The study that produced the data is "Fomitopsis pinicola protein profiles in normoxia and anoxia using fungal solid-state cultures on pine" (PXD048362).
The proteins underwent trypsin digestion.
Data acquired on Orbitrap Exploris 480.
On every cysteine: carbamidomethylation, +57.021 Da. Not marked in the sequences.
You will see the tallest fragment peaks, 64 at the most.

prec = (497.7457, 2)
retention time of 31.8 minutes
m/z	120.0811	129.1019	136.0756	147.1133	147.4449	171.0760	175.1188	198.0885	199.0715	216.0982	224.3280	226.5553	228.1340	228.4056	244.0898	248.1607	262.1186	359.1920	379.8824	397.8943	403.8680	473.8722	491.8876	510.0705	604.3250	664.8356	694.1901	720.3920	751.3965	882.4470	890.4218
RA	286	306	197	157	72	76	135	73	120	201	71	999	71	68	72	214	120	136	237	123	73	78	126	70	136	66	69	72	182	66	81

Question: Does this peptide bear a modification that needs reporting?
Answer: No, none to report.

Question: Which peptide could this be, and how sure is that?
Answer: {"NEFNLETK": 0.95}

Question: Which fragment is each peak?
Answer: y(1) +K = 147.1133, y(2) +T = 248.1607, y(5) +NLE = 604.3250, y(6) +F = 751.3965, b(2) +NE = 244.0898, y(1)-H2O = 129.1019, y(3)-H2O = 359.1920, a(2) = 216.0982, immonium F = 120.0811

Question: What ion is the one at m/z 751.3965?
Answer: m/z 751.3965 represents y(6), namely the last 6 residues (FNLETK), charge 1+.